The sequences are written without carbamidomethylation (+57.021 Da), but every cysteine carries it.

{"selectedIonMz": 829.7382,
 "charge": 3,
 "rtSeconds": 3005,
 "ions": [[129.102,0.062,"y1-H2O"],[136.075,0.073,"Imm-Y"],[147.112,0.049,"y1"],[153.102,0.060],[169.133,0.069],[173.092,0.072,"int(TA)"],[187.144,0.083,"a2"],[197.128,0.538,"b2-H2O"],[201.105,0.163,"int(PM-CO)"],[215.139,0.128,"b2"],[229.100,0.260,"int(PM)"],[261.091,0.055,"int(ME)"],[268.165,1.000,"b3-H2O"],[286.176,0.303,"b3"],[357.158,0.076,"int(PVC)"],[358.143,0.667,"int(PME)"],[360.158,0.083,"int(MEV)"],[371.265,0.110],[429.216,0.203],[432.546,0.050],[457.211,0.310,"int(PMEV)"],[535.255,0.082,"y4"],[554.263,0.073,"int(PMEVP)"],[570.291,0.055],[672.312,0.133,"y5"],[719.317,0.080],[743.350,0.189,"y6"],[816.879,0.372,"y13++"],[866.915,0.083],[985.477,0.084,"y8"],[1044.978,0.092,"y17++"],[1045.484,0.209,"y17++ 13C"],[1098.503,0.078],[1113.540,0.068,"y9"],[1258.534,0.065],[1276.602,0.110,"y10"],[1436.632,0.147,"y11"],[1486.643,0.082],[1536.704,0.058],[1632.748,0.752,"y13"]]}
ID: ITALPMEVPVCYQEIAHCLDK
Confidence: 99%
Molecular formula: C109H175N27O33S3
Calculated monoisotopic mass: 2486.2008 Da
Precursor mass error: -3.2 ppm
Share of listed intensity explained: 86%
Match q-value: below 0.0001
Protein match: Cell shape-determining protein MreB (mreB, A0A0S3ULS5)
Species: Prevotella intermedia
Observed mass: 2486.193 Da

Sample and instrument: The sample under study is from Prevotella intermedia ATCC 25611 = DSM 20706. Experimental condition: strain: ATCC 25611. Protease used: trypsin. Recorded on Orbitrap Fusion Lumos.